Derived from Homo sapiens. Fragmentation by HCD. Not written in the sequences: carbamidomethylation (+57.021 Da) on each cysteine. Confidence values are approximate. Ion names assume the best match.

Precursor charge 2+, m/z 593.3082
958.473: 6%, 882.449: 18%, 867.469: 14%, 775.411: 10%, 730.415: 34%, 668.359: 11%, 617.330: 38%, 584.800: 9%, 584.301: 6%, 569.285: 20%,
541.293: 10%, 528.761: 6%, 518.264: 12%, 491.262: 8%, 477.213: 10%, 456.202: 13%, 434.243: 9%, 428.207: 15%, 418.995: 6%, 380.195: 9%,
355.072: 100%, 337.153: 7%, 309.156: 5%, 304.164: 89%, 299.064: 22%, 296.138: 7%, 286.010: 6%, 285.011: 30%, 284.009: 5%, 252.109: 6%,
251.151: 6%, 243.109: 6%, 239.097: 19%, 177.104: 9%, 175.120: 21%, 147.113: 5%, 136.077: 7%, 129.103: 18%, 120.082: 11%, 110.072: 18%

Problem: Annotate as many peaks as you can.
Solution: imm(H) = 110.072, imm(F) = 120.082, y1 = 175.120, a2 = 177.104, int HL = 251.151, int NH = 252.109, y2 = 304.164, a4 = 428.207, y7++ = 434.243, b4 = 456.202, y8++ = 491.262, y4 = 518.264, a5 = 541.293, b5 = 569.285, prec-H2O++ = 584.301, prec-NH3++ = 584.800, y5 = 617.330, b6 = 668.359, y6 = 730.415, y7 = 867.469, b8 = 882.449

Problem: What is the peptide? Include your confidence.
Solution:
#1 GFNHLVVDER: 0.99

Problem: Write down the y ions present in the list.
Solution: y1, y2, y4, y5, y6, y7 and y8.

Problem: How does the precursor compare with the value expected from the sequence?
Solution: The mass error is +6.8 ppm, as the calculated m/z is 593.3042.